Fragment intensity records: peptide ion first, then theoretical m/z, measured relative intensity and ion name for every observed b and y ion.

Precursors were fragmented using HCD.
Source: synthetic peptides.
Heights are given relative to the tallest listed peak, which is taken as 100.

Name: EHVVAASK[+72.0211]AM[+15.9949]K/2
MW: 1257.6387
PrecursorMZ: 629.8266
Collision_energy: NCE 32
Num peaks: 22
147.113 6 y1
267.109 100 b2
294.148 8 y2
304.164 2 b6^2
362.189 1 y6^2
365.185 10 y3
366.177 59 b3
447.242 11 y8^2
465.246 10 b4
483.256 1 b9^2
536.283 7 b5
565.301 23 y4
565.305 23 y10^2
607.320 5 b6
652.333 7 y5
694.352 2 b7
723.371 18 y6
794.408 29 y7
893.476 36 y8
894.468 16 b8
965.505 3 b9
992.544 24 y9

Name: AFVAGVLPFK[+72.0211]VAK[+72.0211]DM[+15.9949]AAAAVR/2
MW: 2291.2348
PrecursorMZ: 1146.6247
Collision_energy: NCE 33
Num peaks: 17
175.119 37 y1
219.113 62 b2
274.187 7 y2
318.181 47 b3
345.224 20 y3
389.218 12 b4
416.262 19 y4
446.240 100 b5
487.299 14 y5
545.308 48 b6
558.336 24 y6
705.371 15 y7
1020.514 17 y9
1091.551 32 y10
1190.620 20 y11
1390.736 11 y12
1634.857 50 y14

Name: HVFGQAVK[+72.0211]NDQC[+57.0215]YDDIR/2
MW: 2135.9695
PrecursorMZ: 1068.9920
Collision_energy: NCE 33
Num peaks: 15
175.119 27 y1
237.135 89 b2
288.203 100 y2
384.203 11 b3
403.230 19 y3
441.224 4 b4
518.257 6 y4
569.283 13 b5
640.320 18 b6
681.320 4 y5
739.389 12 b7
939.505 5 b8
1053.548 7 b9
1168.575 7 b10
1753.781 6 y14

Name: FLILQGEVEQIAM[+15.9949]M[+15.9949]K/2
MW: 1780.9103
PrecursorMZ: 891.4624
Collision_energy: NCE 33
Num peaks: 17
147.113 21 y1
261.160 100 b2
294.148 9 y2
374.244 38 b3
441.184 12 y3
487.328 6 b4
512.221 21 y4
625.305 8 y5
753.363 3 y6
882.406 11 y7
981.474 8 y8
1110.517 3 y9
1157.620 2 b10
1167.538 24 y10
1295.597 6 y11
1408.681 8 y12
1521.765 2 y13

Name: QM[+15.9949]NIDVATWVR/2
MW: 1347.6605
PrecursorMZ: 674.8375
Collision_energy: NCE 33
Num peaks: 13
175.119 30 y1
274.187 5 y2
276.101 10 b2
390.144 3 b3
460.267 10 y3
480.269 1 y8^2
503.228 1 b4
561.314 18 y4
632.352 47 y5
731.420 42 y6
846.447 100 y7
959.531 19 y8
1073.574 45 y9

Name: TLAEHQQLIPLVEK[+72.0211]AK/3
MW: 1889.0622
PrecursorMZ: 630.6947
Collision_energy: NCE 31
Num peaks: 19
147.113 51 y1
215.139 32 b2
218.150 14 y2
274.158 4 y4^2
380.234 2 y6^2
404.701 14 b7^2
418.266 22 y3
428.761 23 y7^2
461.243 14 b8^2
547.309 10 y4
552.278 44 b5
622.854 2 b11^2
646.377 24 y5
808.395 39 b7
838.473 4 y14^2
856.514 100 y7
921.479 33 b8
969.598 1 y8
1034.563 8 b9